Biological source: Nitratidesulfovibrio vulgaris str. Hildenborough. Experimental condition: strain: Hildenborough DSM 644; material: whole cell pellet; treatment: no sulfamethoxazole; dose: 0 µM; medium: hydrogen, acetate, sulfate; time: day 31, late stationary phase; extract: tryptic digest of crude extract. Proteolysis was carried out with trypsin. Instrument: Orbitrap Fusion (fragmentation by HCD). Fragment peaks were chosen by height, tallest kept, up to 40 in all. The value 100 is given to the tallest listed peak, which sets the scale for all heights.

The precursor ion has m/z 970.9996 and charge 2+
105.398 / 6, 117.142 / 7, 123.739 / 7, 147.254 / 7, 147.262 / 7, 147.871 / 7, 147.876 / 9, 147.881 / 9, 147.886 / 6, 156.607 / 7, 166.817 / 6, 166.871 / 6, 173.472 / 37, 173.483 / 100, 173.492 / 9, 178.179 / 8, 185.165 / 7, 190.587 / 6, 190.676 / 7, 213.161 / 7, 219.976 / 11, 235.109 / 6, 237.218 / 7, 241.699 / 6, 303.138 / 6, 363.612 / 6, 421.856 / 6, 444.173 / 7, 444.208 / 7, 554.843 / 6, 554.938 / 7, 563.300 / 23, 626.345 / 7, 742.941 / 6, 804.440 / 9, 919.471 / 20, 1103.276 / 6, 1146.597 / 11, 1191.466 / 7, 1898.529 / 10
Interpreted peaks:
a2 185.165
b2 213.161
y5 563.300
y7 804.440
y8 919.471
y10 1146.597
Putative peptide: VISFANYNIDQIGSMIR
Estimated probability: 0.90
Modified residues: none; Molecular formula: C86H137N23O26S; Precursor error: +1.1 ppm; Share of listed intensity explained: 17%; Cleavages seen: 5 of 16; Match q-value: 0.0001; Protein match: Heterodisulfide reductase, iron-sulfur-binding subunit, putative (DVU_0849, Q72DT0); Location: 595-611; Organism: Nitratidesulfovibrio vulgaris; Measured neutral mass: 1939.985 Da